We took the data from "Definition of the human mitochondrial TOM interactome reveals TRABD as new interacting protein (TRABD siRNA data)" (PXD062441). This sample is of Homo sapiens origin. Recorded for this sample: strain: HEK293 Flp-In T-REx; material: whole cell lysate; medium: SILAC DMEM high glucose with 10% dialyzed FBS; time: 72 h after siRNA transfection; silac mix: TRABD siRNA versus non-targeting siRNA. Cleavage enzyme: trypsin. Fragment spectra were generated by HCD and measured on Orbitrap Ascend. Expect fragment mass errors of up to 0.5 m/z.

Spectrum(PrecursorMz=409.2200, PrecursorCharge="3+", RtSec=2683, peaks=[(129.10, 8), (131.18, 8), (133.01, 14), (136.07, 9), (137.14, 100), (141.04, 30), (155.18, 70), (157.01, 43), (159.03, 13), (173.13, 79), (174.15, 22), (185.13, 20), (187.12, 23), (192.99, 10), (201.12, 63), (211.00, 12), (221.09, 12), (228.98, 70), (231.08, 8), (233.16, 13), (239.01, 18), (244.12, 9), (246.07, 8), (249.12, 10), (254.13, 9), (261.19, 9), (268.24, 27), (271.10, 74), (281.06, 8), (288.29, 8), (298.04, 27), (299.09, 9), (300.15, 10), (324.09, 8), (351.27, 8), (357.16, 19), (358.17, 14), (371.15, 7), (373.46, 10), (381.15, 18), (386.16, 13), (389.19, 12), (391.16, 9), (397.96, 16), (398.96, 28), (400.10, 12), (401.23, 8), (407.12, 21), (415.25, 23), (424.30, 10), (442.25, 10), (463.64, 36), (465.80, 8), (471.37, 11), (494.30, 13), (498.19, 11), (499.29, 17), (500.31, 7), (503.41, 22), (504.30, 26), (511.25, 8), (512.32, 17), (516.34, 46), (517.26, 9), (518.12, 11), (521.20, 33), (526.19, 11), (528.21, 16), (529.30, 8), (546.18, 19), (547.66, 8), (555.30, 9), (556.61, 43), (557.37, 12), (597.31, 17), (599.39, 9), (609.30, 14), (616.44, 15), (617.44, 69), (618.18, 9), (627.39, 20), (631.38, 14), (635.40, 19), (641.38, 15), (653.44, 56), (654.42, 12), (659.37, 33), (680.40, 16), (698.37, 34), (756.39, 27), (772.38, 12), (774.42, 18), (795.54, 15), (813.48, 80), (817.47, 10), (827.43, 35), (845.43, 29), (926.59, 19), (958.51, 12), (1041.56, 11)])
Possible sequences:
  IADLC(+57.02)HTFIK(+8.01)	secure, 99%
Precursor mass error: -2.8 ppm; Intensity explained: 29%; Cleavages seen: 9 of 9; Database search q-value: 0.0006; Species: Homo sapiens; Residues whose order the peaks leave open: none
Peaks accounted for: 137.14 [y1-H2O] | 813.48 [y6] | 155.18 [y1] | 653.44 [y5] | 516.34 [y4] | 556.61 [y9^2+] | 463.64 [y7^2+] | 521.20 [y8^2+] | 268.24 [y2] | 415.25 [y3] | 185.13 [b2] | 926.59 [y7] | 958.51 [b8] | 654.42 [y5 13C] | 1041.56 [y8] | 300.15 [b3] | 555.30 [b5-H2O] | 517.26 [y4 13C]